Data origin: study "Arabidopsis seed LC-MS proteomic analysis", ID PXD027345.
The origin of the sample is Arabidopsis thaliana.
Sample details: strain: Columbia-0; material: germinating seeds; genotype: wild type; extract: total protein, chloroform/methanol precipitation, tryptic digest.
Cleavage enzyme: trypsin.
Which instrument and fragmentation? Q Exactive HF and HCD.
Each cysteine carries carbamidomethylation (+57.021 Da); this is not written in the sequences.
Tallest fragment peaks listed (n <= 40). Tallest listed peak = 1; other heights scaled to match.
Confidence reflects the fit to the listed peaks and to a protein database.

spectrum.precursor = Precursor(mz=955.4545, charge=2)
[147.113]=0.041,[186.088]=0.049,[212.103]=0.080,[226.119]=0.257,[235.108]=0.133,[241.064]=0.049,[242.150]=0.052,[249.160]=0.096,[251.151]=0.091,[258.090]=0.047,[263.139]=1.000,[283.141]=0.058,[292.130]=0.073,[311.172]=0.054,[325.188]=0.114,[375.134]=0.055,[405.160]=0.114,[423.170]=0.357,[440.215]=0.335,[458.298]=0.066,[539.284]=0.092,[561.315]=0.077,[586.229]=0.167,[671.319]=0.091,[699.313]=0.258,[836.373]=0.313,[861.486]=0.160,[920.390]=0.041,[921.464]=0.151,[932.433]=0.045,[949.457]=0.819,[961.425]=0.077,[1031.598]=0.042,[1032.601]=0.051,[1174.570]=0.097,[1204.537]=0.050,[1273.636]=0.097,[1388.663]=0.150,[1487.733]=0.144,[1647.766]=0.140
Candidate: HLPNVCDIPQVDVCPF
Posterior probability: 99%
Mods: only the fixed ones | Precursor mass error: +4.3 ppm | Explained intensity: 82% | Bonds covered: 9 of 15 | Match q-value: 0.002 | Peptide ends: one end was not made by the enzyme | Order taken from the database: H1-L2, P3-V5, C6-D7, P9-Q10, P15-F16
Annotated peaks:
internal-PN: 212.103
internal-PQ: 226.119
b2: 251.151
internal-CP: 258.090
y2: 263.139
internal-PNV: 311.172
internal-LPN: 325.188
internal-VCD: 375.134
y3-H2O: 405.160
y3: 423.170
internal-PQVD: 440.215
internal-PQVDV: 539.284
b5: 561.315
internal-PNVCD: 586.229
internal-PNVCDI: 699.313
b7: 836.373
a8: 921.464
b8-NH3: 932.433
b8: 949.457
b10: 1174.570
b11: 1273.636
b12: 1388.663
b13: 1487.733
b14: 1647.766